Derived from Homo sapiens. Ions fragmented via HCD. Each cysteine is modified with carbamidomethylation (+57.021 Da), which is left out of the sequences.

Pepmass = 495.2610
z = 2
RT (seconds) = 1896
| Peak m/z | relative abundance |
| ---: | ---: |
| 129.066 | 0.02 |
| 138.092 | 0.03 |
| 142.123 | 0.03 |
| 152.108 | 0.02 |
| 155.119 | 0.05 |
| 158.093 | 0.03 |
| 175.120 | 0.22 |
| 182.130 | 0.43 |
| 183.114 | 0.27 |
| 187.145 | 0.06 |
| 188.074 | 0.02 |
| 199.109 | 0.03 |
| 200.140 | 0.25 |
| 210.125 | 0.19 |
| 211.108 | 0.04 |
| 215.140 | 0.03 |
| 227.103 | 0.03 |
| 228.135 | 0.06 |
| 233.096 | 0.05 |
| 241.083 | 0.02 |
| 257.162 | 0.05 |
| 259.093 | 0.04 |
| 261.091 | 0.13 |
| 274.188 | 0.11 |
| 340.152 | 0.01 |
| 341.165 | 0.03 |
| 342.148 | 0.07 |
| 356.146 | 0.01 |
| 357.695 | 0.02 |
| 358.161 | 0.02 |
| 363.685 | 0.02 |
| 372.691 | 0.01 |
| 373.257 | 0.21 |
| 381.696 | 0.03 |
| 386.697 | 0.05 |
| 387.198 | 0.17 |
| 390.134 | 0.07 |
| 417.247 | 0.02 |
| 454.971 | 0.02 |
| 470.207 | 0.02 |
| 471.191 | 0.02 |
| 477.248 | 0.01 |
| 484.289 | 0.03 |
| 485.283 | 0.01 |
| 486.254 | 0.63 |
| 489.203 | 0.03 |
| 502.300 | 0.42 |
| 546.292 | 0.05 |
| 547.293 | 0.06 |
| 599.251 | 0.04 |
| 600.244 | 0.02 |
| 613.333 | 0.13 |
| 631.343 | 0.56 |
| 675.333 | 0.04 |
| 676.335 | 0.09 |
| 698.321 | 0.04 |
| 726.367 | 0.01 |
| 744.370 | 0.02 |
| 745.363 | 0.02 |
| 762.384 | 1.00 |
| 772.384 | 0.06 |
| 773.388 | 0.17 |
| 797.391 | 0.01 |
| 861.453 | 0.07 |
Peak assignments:
m/z 762.384: y6
m/z 486.254: precursor-H2O(2+)
m/z 631.343: y5
m/z 502.300: y4
m/z 200.140: a2
m/z 175.120: y1
m/z 373.257: y3
m/z 210.125: b2-H2O
m/z 613.333: y5-H2O
m/z 261.091: internal ME
m/z 274.188: y2
m/z 861.453: y7
m/z 390.134: internal MEE
m/z 342.148: b3-NH3
m/z 228.135: b2
m/z 233.096: internal ME-CO
m/z 257.162: y2-NH3
m/z 599.251: b5-H2O
m/z 698.321: b6-H2O
m/z 259.093: internal EE
m/z 211.108: b2-NH3
m/z 484.289: y4-H2O
m/z 341.165: b3-H2O
m/z 381.696: y6(2+)
m/z 489.203: internal VMEE
m/z 158.093: y1-NH3
m/z 744.370: y6-H2O
m/z 471.191: b4-NH3
m/z 745.363: y6-NH3
m/z 241.083: internal EE-H2O
m/z 358.161: internal EEV
m/z 470.207: b4-H2O
m/z 340.152: internal EEV-H2O
m/z 797.391: b7-H2O
m/z 372.691: y6-H2O(2+)
Candidate: QVMEEVVR
Confidence in the match: confident
Modified residues: none
Molecular formula: C41H72N12O14S
Precursor error: +6.3 ppm